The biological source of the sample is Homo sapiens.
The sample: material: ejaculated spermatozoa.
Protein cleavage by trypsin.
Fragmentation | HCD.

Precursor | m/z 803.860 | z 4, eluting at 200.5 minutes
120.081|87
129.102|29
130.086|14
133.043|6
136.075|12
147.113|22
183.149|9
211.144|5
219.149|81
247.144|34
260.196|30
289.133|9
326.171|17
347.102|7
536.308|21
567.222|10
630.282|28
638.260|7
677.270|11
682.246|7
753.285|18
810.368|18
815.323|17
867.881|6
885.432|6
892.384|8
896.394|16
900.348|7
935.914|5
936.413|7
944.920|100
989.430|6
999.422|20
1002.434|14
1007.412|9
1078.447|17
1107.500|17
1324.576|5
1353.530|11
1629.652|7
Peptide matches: {"VFADC(+57.02)KYDPLDPGDSNFDRDYADFEIK": "90%"}
Formula: C143H202N34O49S; Theoretical neutral mass: 3211.4081 Da; Intensity explained: 84%; Protein: Dynein axonemal heavy chain 17 (DNAH17, Q9UFH2); Position in protein: 470-496; Protein's organism: Homo sapiens; Neutral mass: 3211.411 Da
Peak identities: 147.113: y1 | 260.196: y2 | 536.308: y4 | 326.171: y5^2+ | 885.432: y7 | 810.368: y13^2+ | 867.881: y14^2+ | 896.394: y15^2+ | 944.920: y16^2+ | 630.282: y16^3+ | 1002.434: y17^2+ | 1107.500: y19^2+ | 989.430: y25^3+ | 247.144: b2 | 999.422: b8 | 1324.576: b11 | 129.102: y1-18 | 130.086: y1-17 | 935.914: y16-18^2+ | 936.413: y16-17^2+ | 219.149: a2 | 183.149: PL-28 internal | 211.144: PL internal | 289.133: C(+57.02)K internal | 347.102: ADC(+57.02) internal | 567.222: DC(+57.02)KY internal | 120.081: imm. F | 133.043: imm. C(cam) | 136.075: imm. Y